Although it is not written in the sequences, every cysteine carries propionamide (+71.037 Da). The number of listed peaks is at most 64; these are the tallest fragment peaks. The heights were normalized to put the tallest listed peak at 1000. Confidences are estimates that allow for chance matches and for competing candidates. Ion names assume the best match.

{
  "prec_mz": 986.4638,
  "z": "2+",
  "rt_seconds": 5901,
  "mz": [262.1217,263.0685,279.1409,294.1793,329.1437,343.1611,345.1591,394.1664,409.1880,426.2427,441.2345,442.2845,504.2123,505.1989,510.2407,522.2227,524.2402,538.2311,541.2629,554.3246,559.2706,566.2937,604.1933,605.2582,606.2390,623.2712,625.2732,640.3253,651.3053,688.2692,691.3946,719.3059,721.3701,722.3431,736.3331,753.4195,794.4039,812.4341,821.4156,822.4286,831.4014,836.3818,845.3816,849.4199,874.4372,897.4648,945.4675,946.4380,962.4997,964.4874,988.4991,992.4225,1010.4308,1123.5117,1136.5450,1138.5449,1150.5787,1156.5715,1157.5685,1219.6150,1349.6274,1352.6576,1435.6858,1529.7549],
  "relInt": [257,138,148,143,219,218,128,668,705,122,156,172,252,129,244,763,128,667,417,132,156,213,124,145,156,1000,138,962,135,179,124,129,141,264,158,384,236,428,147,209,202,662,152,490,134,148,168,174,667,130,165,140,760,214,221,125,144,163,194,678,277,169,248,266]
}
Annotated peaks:
279.1409  y2+ +M[+15.9949]L
394.1664  y3+ +D
522.2227  y4+ +Q
623.2712  y5+ +T
722.3431  y6+ +V
836.3818  y7+ +N
1010.4308  y8+ +C
1123.5117  y9+ +L
262.1217  b2+ +NF
409.1880  b3+ +F
538.2311  b4+ +E
736.3331  b6+ +PT
849.4199  b7+ +L
962.4997  b8+ +L
1136.5450  b9+ +C
504.2123  y4-H2O+
505.1989  y4-NH3+
559.2706  y5-CH4SO+
605.2582  y5-H2O+
606.2390  y5-NH3+
946.4380  y8-CH4SO+
992.4225  y8-H2O+
719.3059  b6-NH3+
831.4014  b7-H2O+
945.4675  b8-NH3+
821.4156  a7+
263.0685  internal DM[+15.9949]
441.2345  internal EPTL
Proposed sequence: NFFEPTLLCNVTQDM[+15.9949]L
Est. probability: 0.99
Formula: C87H134N20O28S2
Calculated monoisotopic mass: 1970.9118 Da
Precursor mass error: +0.6 ppm
Share of listed intensity explained: 54%
Backbone bonds with an ion: 12 of 15
Source protein: Succinate-semialdehyde dehydrogenase, mitochondrial (ALDH5A1, P51649)
Measured neutral mass: 1970.913 Da
Termini: one end was not made by the enzyme

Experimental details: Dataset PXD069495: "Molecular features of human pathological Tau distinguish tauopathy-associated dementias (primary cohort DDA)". Source organism: Homo sapiens. Sample details: material: cerebral cortex; clinical group: Alzheimer disease; extract: sarkosyl-insoluble fraction. Digestion was done with trypsin. The mass spectrometer was timsTOF Pro.